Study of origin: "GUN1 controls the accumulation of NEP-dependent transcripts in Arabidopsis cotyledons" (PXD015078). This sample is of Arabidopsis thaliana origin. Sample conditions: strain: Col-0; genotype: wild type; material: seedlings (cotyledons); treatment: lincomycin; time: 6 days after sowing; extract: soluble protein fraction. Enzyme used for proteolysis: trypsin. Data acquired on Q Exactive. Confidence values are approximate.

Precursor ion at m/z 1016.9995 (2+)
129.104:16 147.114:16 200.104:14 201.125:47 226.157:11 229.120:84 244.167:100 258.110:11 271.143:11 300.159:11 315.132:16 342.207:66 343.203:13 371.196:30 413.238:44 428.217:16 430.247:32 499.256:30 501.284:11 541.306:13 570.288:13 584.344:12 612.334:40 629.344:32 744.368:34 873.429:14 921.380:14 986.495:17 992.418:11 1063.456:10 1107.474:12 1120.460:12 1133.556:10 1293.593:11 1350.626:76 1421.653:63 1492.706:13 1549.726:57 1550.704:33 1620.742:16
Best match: DLIAAGAAGC(cam)FLEDQAWPK - secure, 99%
Elemental formula: C91H137N23O28S
Share of listed intensity explained: 79%
Cleavages seen: 16 of 18
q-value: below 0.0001
Observed mass: 2031.984 Da
Assignments:
m/z 147.114: y1 +K
m/z 244.167: y2 +P
m/z 430.247: y3 +W
m/z 501.284: y4 +A
m/z 629.344: y5 +Q
m/z 744.368: y6 +D
m/z 986.495: y8 +LE
m/z 1133.556: y9 +F
m/z 1293.593: y10 +C(cam)
m/z 1350.626: y11 +G
m/z 1421.653: y12 +A
m/z 1492.706: y13 +A
m/z 1549.726: y14 +G
m/z 1620.742: y15 +A
m/z 229.120: b2 +DL
m/z 342.207: b3 +I
m/z 413.238: b4 +A
m/z 541.306: b6 +AG
m/z 612.334: b7 +A
m/z 129.104: y1-H2O
m/z 226.157: y2-H2O
m/z 201.125: a2
m/z 584.344: a7
m/z 200.104: internal QA
m/z 271.143: internal AAGA
m/z 315.132: internal DQA